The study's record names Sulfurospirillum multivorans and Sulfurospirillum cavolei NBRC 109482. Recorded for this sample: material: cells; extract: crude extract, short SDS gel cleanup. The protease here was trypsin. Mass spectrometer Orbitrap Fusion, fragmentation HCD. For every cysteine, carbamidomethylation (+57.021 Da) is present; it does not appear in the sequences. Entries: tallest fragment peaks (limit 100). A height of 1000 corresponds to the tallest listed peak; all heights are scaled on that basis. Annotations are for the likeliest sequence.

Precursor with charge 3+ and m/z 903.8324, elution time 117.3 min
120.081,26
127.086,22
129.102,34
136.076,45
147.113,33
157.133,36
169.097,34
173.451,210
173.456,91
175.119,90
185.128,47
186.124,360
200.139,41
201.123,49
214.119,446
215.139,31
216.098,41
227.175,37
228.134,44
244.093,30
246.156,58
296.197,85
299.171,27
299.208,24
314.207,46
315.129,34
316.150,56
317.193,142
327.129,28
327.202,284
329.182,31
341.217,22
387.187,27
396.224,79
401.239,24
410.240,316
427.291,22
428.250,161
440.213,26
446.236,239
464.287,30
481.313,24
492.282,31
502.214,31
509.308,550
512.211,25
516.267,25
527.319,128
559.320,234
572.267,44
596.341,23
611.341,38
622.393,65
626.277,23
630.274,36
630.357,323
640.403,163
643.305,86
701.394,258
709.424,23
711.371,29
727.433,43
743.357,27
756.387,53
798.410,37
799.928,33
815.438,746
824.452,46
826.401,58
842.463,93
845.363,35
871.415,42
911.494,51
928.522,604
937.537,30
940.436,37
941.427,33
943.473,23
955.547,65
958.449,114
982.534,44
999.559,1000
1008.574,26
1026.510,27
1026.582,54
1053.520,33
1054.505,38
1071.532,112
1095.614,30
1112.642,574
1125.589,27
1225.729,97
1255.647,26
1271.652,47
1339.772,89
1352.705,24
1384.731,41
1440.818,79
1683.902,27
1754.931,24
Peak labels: {"175.119": "y1", "246.156": "y2", "317.193": "y3", "446.236": "y4", "559.320": "y5", "630.357": "y6", "701.394": "y7", "815.438": "y8", "928.522": "y9", "999.559": "y10", "1112.642": "y11", "1225.729": "y12", "1339.772": "y13", "1440.818": "y14", "1683.902": "y16", "1754.931": "y17", "214.119": "b2", "327.202": "b3", "428.250": "b4", "527.319": "b5", "640.403": "b6", "727.433": "b7", "842.463": "b8", "955.547": "b9", "1026.582": "b10", "798.410": "y8-NH3", "911.494": "y9-NH3", "982.534": "y10-NH3", "1095.614": "y11-NH3", "410.240": "b4-H2O", "509.308": "b5-H2O", "622.393": "b6-H2O", "709.424": "b7-H2O", "824.452": "b8-H2O", "937.537": "b9-H2O", "1008.574": "b10-H2O", "1352.705": "b13-H2O", "186.124": "a2", "299.208": "a3", "157.133": "internal IA-CO", "185.128": "internal IA", "200.139": "internal NL-CO", "201.123": "internal TV", "215.139": "internal LT", "216.098": "internal TN", "227.175": "internal LL", "228.134": "internal NL", "244.093": "internal DQ", "296.197": "internal VLT-H2O", "299.171": "internal ALN", "314.207": "internal VLT", "315.129": "internal ADQ", "316.150": "internal ISD", "329.182": "internal TNL", "341.217": "internal NLL", "387.187": "internal SDIA", "401.239": "internal TVIS", "427.291": "internal LTVI"}
Candidate peptides:
1. NVLTVISDIADQTNLLALNAAIEAAR (0.99)
Mods: none | Formula: C117H201N33O40 | Share of listed intensity explained: 82% | Bonds covered: 23 of 25 | Neutral mass: 2708.475 Da